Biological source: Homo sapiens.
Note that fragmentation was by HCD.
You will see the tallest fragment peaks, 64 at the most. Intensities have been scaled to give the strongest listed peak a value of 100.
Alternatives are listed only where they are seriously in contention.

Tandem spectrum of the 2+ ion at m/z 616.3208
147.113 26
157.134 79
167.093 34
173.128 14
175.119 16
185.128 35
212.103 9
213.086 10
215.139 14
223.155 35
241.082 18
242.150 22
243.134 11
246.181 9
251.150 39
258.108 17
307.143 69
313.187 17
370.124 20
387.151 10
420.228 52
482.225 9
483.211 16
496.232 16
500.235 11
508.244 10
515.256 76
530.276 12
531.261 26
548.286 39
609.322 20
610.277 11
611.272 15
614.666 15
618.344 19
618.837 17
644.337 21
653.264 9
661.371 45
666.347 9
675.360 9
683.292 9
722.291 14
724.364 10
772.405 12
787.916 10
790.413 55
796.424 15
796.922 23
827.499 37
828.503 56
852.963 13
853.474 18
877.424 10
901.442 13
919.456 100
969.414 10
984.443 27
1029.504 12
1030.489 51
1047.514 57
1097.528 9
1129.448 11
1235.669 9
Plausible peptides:
- ALQEELQLC(cam)K | firm, 99%
Chemical formula: C52H90N14O18S; Theoretical neutral mass: 1230.6278 Da; Error: -0.6 ppm; Matched intensity: 56%; Backbone bonds with an ion: 8 of 9; Protein: Fatty acid synthase (FASN, P49327); Species: Homo sapiens; Measured neutral mass: 1230.627 Da
Annotated peaks: 147.11 y1; 307.14 y2; 420.23 y3; 548.29 y4; 661.37 y5; 790.41 y6; 919.46 y7; 1047.51 y8; 185.13 b2; 313.19 b3; 530.28 y4-H2O; 531.26 y4-NH3; 772.41 y6-H2O; 901.44 y7-H2O; 1029.50 y8-H2O; 1030.49 y8-NH3; 515.26 y8-H2O++; 666.35 b6-H2O; 157.13 a2; 215.14 EL-CO internal; 242.15 LQ internal; 243.13 EL internal; 258.11 QE internal; 387.15 QEE internal; 500.24 LQEE internal